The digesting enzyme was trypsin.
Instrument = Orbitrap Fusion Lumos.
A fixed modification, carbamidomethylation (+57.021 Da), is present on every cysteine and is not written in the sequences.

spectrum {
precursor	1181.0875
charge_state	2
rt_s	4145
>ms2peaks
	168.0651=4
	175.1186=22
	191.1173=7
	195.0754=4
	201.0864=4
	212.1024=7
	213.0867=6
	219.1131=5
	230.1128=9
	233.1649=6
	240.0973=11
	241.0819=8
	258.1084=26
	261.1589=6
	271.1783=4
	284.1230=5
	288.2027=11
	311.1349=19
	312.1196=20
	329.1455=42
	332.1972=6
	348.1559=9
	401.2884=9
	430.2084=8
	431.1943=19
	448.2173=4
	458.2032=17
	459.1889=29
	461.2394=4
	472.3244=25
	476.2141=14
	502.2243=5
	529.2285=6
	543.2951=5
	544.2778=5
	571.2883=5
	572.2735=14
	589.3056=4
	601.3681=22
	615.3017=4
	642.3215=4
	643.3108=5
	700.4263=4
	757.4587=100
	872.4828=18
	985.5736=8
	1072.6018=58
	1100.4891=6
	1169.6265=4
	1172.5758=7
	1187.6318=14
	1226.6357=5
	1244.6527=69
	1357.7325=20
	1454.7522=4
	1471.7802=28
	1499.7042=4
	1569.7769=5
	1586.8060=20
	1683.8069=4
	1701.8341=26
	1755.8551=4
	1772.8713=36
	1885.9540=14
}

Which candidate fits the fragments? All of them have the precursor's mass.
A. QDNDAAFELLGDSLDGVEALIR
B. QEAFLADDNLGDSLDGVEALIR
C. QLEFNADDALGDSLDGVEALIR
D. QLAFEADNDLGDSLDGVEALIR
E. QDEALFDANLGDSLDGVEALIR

Candidate B.

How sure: 0.99
Explained peaks: y1 = 175.1186, internal-AF-CO = 191.1173, internal-EA = 201.0864, internal-AF = 219.1131, a2 = 230.1128, internal-FL-CO = 233.1649, b2-H2O = 240.0973, b2-NH3 = 241.0819, b2 = 258.1084, internal-FL = 261.1589, y2-NH3 = 271.1783, y2 = 288.2027, b3-H2O = 311.1349, b3-NH3 = 312.1196, b3 = 329.1455, internal-AFL = 332.1972, internal-EAF = 348.1559, y3 = 401.2884, a4 = 448.2173, b4-H2O = 458.2032, b4-NH3 = 459.1889, internal-EAFL = 461.2394, y4 = 472.3244, b4 = 476.2141, b5-H2O = 571.2883, b5-NH3 = 572.2735, b5 = 589.3056, y5 = 601.3681, b6-H2O = 642.3215, b6-NH3 = 643.3108, y7 = 757.4587, y8 = 872.4828, y9 = 985.5736, y10 = 1072.6018, b10-NH3 = 1100.4891, y11-H2O = 1169.6265, precursor-NH3 2+ = 1172.5758, y11 = 1187.6318, y12-H2O = 1226.6357, y12 = 1244.6527, y13 = 1357.7325, y14-NH3 = 1454.7522, y14 = 1471.7802, y15-NH3 = 1569.7769, y15 = 1586.8060, y16-H2O = 1683.8069, y16 = 1701.8341, y17-NH3 = 1755.8551, y17 = 1772.8713, y18 = 1885.9540